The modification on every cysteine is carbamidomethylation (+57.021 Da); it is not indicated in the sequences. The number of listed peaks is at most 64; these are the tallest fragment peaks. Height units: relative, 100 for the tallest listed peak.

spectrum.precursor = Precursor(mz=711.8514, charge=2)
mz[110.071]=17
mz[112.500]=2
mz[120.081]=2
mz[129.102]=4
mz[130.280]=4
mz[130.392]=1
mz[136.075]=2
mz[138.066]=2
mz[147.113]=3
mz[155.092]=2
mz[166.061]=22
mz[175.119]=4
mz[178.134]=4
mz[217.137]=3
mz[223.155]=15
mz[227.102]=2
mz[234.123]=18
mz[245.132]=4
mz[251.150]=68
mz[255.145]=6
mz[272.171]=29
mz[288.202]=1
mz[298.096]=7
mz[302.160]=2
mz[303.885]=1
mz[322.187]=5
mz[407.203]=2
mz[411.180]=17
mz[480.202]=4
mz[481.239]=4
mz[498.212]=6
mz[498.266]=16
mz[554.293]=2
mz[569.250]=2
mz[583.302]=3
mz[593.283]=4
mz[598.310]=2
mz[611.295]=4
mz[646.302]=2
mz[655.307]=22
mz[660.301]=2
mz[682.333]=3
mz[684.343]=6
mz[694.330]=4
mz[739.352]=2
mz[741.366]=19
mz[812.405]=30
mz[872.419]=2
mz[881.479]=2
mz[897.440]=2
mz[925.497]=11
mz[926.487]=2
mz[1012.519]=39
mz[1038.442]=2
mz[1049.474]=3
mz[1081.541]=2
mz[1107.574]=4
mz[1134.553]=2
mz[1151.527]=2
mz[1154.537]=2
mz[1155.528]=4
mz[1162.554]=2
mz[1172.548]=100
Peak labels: y1 175.119, y2 272.171, y4 498.266, y5 684.343, y6 741.366, y7 812.405, y9 1012.519, y10 1172.548, y11²⁺ 655.307, b2 251.150, b3 411.180, b4 498.212, b5 611.295, b6 682.333, b7 739.352, b10 1151.527, y2-NH3 255.145, y4-NH3 481.239, y10-H2O 1154.537, y10-NH3 1155.528, y11-H2O²⁺ 646.302, b4-H2O 480.202, b5-H2O 593.283, a2 223.155, a5 583.302, int PE 227.102, int HC 298.096, Imm-H 110.071
ID: LHCSIAGWPEPR
Estimated probability: 0.99
Modified residues: only the fixed ones; Formula: C63H95N19O17S; Explained intensity: 77%; Bond coverage: 10 of 11; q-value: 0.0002; From protein: Myomesin-1 (MYOM1, P52179); Position in protein: 296-307; Residues the ladder does not order: P9-E10

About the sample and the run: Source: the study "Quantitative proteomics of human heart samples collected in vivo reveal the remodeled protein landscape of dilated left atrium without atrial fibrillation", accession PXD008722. The sample comes from Homo sapiens. Protease: trypsin. Peptides were fragmented with HCD and the spectra were recorded on Q Exactive.